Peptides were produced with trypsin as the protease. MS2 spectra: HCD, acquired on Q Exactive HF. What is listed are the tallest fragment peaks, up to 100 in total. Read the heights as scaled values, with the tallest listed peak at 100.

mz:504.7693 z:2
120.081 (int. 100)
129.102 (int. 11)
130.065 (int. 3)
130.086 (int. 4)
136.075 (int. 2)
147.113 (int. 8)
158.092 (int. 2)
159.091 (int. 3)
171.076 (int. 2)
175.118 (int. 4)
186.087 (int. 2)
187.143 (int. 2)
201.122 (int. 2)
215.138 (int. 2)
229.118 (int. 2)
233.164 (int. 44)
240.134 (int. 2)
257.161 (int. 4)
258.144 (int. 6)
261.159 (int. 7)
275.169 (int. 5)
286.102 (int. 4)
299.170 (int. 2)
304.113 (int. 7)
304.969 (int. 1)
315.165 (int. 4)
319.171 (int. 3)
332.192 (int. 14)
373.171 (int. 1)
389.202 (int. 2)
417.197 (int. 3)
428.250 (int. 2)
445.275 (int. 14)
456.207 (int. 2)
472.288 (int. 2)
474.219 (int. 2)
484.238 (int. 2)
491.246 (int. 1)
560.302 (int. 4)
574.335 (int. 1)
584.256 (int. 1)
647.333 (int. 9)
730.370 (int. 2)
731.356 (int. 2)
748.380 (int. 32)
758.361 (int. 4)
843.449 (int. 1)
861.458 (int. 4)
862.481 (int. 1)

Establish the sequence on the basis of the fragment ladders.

The precursor ion at m/z 504.7693 carries charge 2+, so its neutral mass is 1007.524 Da.

y series | from C-terminus | start H2O + H+ (19.018):
y1 147.113: +128.095 = K
y2 275.169: +128.056 = Q
y3 332.192: +57.023 = G
y4 445.275: +113.083 = L/I
y5 560.302: +115.027 = D
y6 647.333: +87.031 = S
y7 748.380: +101.047 = T
y8 861.458: +113.078 = L/I
End of the y ladder to MH+: 147.07 = F

The peptide comes out as FLTSDLGQK, calculated mass 1007.529 Da. These steps cannot tell L from I.

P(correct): 99%
Annotated peaks: {"F immonium": 120.08, "y1-H2O": 129.10, "y1-NH3": 130.09, "y1": 147.11, "int GQ-CO": 158.09, "int GQ": 186.09, "int LT-CO": 187.14, "int DL-CO": 201.12, "int LT": 215.14, "int DL": 229.12, "a2": 233.16, "y2-H2O": 257.16, "y2-NH3": 258.14, "b2": 261.16, "y2": 275.17, "int TSD-H2O": 286.10, "int LGQ": 299.17, "int TSD": 304.11, "y3-NH3": 315.17, "y3": 332.19, "int SDLG": 373.17, "int LTSD": 417.20, "y4-NH3": 428.25, "y4": 445.28, "y5": 560.30, "y6": 647.33, "y7-H2O": 730.37, "y7-NH3": 731.36, "y7": 748.38, "y8-H2O": 843.45, "y8": 861.46}